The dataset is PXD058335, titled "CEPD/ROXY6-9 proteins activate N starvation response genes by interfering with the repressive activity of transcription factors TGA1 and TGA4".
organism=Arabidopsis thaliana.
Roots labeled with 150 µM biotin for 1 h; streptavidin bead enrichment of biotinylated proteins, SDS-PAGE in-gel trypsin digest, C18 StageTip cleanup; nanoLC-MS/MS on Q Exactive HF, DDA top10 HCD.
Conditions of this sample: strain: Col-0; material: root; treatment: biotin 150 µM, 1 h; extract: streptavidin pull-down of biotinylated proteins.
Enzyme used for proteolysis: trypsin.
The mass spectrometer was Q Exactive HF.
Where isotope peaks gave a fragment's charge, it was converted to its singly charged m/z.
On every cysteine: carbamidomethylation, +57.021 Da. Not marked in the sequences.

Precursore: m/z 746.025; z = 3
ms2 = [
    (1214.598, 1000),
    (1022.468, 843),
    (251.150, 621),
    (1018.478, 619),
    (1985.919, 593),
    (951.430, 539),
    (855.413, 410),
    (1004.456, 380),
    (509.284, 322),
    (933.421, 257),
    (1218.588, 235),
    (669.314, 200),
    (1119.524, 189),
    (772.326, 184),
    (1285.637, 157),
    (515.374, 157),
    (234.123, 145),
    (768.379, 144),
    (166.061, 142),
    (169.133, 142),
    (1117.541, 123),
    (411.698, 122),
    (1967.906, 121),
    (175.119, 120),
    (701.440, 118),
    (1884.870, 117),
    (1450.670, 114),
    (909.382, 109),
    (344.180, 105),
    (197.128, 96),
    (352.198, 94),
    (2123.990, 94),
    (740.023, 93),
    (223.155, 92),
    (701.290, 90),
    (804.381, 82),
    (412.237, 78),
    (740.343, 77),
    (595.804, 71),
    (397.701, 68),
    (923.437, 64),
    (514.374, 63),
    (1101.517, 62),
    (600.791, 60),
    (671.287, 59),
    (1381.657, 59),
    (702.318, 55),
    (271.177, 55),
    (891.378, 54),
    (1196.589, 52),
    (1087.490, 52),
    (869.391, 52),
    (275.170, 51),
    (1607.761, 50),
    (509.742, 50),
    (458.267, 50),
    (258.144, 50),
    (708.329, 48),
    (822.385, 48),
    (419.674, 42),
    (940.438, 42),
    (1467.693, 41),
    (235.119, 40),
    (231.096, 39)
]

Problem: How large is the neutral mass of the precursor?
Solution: A neutral mass of 2235.053 Da follows from (m/z − 1.00728) × 3.

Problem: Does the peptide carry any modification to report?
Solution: No, none.

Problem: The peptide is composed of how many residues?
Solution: A total of 19 residues.

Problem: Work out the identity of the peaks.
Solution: y2 275.170; y4 509.284; y5 669.314; y6 768.379; y7 855.413; y8 1018.478; y8^2+ 509.742; y9 1117.541; y10 1214.598; y11 1285.637; y16 1884.870; y17 1985.919; y18^3+ 708.329; b2 251.150; b3 352.198; b7 822.385; b7^2+ 411.698; b8 951.430; b9 1022.468; b10 1119.524; b11 1218.588; b12 1381.657; y2-NH3 258.144; y10-H2O 1196.589; y17-H2O 1967.906; b7-H2O 804.381; b8-H2O 933.421; b9-H2O 1004.456; b10-H2O 1101.517; b11-H2O^2+ 600.791; b13-H2O 1450.670; a2 223.155; a8 923.437; precursor-H2O^3+ 740.023; precursor-NH3^3+ 740.343; PV-CO internal 169.133; PV internal 197.128; PH internal 235.119

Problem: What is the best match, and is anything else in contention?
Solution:
1) LHTFEGHEAPVYSVCPHQK (99%)